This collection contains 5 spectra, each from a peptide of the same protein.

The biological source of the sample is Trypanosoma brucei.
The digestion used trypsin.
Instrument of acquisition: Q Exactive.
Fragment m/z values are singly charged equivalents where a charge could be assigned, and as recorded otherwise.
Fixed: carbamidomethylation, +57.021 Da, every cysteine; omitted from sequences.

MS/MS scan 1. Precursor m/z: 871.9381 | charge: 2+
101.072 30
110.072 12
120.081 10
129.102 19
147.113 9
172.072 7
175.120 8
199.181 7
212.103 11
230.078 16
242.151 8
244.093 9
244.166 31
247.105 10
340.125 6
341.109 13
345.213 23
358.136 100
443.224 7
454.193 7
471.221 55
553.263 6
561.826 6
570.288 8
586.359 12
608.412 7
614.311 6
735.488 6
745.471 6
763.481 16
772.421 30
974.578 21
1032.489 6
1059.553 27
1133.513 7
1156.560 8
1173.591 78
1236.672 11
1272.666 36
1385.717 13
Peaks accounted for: y1 = 147.113, y2 = 244.166, y3 = 345.213, y5 = 586.359, y7 = 772.421, y9 = 1059.553, y10 = 1173.591, y11 = 1272.666, b2 = 230.078, b3 = 358.136, b4 = 471.221, b5 = 570.288, y1-H2O = 129.102, y10-NH3 = 1156.560, b3-H2O = 340.125, b3-NH3 = 341.109, b4-NH3 = 454.193, b5-NH3 = 553.263, a4 = 443.224, internal QL = 242.151, internal DQ = 244.093, Q immonium = 101.072
Proposed sequence: NDQLVNWTGELQTPK
Match probability: 99%

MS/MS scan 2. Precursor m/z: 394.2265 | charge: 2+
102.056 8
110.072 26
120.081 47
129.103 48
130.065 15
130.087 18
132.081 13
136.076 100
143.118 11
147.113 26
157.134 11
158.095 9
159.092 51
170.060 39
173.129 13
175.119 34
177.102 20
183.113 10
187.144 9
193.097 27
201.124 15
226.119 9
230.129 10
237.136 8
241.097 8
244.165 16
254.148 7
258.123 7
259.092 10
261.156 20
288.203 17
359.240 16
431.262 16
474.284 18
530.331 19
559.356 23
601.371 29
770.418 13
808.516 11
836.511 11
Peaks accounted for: y1 = 147.113, y2 = 261.156, y4 = 431.262, y5 = 530.331, y6 = 601.371, b2 = 258.123, y1-H2O = 129.103, y1-NH3 = 130.087, a2 = 230.129, W immonium = 159.092
Proposed sequence: WAVGINK
Match probability: 99%

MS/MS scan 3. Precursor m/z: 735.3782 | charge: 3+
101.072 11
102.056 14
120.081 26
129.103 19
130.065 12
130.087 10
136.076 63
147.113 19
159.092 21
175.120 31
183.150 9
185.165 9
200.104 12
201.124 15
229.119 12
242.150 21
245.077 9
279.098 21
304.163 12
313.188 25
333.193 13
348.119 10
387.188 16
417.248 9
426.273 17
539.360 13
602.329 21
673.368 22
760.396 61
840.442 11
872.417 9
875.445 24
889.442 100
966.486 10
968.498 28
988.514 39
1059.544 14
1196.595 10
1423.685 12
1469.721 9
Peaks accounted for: y1 = 175.120, y2 = 304.163, y3 = 417.248, y5 = 602.329, y6 = 673.368, y7 = 760.396, y8 = 889.442, y9 = 988.514, y10 = 1059.544, b2 = 242.150, b3 = 313.188, b4 = 426.273, b5 = 539.360, y8-NH3 = 872.417, internal QA = 200.104, internal VE-CO = 201.124, internal VE = 229.119, internal DE = 245.077, internal YD = 279.098, internal AVES = 387.188, Q immonium = 101.072, E immonium = 102.056, Y immonium = 136.076
Proposed sequence: LQALIAQYDEAVESANAIER
Match probability: 99%

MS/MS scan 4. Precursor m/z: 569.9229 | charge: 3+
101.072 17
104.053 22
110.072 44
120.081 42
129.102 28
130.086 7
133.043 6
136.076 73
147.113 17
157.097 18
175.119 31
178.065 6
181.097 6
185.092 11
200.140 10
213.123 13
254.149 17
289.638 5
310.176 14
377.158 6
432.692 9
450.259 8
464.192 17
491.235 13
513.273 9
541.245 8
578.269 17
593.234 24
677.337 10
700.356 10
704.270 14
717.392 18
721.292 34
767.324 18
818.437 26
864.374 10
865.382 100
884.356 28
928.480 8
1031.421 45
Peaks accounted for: y1 = 175.119, y3 = 464.192, y4 = 593.234, y5 = 721.292, y6 = 884.356, y7 = 1031.421, b2 = 185.092, b5 = 578.269, b5^2+ = 289.638, b6 = 677.337, b12^2+ = 767.324, y5-NH3 = 704.270, a2 = 157.097, internal PQQH = 491.235, Q immonium = 101.072, H immonium = 110.072, F immonium = 120.081, C(cam) immonium = 133.043, Y immonium = 136.076
Proposed sequence: SPQQHVFYQECER
Match probability: 99%

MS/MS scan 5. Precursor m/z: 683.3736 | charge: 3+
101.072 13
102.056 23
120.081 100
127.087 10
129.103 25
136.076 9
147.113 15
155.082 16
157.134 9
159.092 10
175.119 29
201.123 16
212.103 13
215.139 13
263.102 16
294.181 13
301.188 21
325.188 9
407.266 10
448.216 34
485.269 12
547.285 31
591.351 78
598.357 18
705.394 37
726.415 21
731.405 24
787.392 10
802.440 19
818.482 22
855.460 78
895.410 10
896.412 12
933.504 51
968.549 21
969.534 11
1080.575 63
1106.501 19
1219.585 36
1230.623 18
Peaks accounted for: y1 = 147.113, y2 = 294.181, y3 = 407.266, y5 = 591.351, y6 = 705.394, y7 = 818.482, y8 = 933.504, y9 = 1080.575, b4 = 485.269, b5 = 598.357, b6 = 726.415, b7 = 855.460, b8 = 968.549, y1-H2O = 129.103, internal SL = 201.123, internal NP = 212.103, internal FD = 263.102, internal LNP = 325.188, Q immonium = 101.072, E immonium = 102.056, F immonium = 120.081
Proposed sequence: KLQDLQELFDLNPSLFK
Match probability: 99%

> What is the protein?
Dynein heavy chain, putative (Tb11.02.0760, Q386I6).